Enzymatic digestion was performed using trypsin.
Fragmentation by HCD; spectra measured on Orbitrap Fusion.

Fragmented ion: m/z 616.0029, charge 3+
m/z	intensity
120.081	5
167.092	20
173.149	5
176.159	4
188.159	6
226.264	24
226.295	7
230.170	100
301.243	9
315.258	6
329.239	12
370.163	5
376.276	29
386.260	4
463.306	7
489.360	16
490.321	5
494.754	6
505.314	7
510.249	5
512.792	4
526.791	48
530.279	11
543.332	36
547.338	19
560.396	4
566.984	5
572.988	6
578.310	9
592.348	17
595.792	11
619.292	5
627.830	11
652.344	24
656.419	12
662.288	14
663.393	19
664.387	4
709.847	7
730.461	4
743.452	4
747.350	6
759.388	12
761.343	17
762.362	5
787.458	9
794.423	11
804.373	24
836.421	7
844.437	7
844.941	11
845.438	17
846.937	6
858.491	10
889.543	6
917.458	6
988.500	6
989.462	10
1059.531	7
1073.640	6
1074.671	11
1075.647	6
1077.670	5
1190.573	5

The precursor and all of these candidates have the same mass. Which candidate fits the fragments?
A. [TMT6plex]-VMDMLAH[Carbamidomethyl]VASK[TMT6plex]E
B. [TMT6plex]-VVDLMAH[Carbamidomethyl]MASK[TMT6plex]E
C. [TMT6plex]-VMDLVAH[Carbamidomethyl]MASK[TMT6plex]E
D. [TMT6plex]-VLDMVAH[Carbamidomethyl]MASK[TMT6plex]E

Select B ([TMT6plex]-VVDLMAH[Carbamidomethyl]MASK[TMT6plex]E).

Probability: 90%
Assigned peaks: 230.170 is cleaved tag, 301.243 is a1, 329.239 is b1, 494.754 is y6^2+, 505.314 is y2, 510.249 is int LMAH[Carbamidomethyl], 526.791 is b7^2+, 530.279 is y7^2+, 543.332 is b3, 592.348 is y3, 595.792 is y8^2+, 627.830 is b9^2+, 652.344 is y9^2+, 656.419 is b4, 663.393 is y4, 709.847 is y10^2+, 759.388 is y11^2+, 787.458 is b5, 794.423 is y5, 858.491 is b6, 988.500 is y6, 1059.531 is y7, 1190.573 is y8